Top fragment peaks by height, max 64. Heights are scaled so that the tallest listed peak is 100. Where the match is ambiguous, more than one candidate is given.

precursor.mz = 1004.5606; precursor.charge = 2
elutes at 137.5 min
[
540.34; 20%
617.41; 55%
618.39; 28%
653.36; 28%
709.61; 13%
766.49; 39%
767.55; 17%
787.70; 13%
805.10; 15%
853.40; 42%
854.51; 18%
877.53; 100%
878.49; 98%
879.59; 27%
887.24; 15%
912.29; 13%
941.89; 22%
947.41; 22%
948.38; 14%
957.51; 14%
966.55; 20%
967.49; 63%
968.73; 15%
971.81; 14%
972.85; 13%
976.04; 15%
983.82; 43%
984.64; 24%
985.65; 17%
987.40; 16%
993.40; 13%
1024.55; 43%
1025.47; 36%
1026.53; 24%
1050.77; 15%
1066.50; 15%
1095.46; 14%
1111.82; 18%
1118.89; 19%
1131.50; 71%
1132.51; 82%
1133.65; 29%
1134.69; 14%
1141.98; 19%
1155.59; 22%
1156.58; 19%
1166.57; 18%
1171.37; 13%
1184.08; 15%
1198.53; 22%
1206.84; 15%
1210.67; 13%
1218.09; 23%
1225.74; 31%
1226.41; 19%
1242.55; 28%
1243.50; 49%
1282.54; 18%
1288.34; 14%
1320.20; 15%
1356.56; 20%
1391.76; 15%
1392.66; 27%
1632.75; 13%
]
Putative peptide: (+229.16)-FYLLSMFPYPSGK(+229.16)
Confidence in the match: near certain
PTMs: a TMT 6/10/11-plex tag on the N-terminus and a TMT 6/10/11-plex tag on K13; Chemical formula: C93[13C]8H148N16[15N]2O22S; Share of listed intensity explained: 35%; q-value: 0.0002; Protein: Probable leucine--tRNA ligase, mitochondrial (Lars2, Q8VDC0); Neutral mass: 2007.107 Da
Identified fragments: y4 (617.41); y6 (877.53); y7 (1024.55); y8 (1155.59); y9 (1242.55); b2 (540.34); b3 (653.36); b4 (766.49); b5 (853.40); b7 (1131.50); b9 (1391.76); b12 (1632.75); b6-H2O (966.55); b8-H2O (1210.67); y4+i (618.39); b4+i (767.55); b5+i (854.51); y8+i (1156.58)

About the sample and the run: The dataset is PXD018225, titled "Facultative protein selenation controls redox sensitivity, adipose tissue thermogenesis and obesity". The sample was obtained from Mus musculus. Proteins were digested with trypsin. Fragmentation was carried out by CID, with LTQ Orbitrap Velos as the instrument. Fragment tolerance: 0.5 m/z.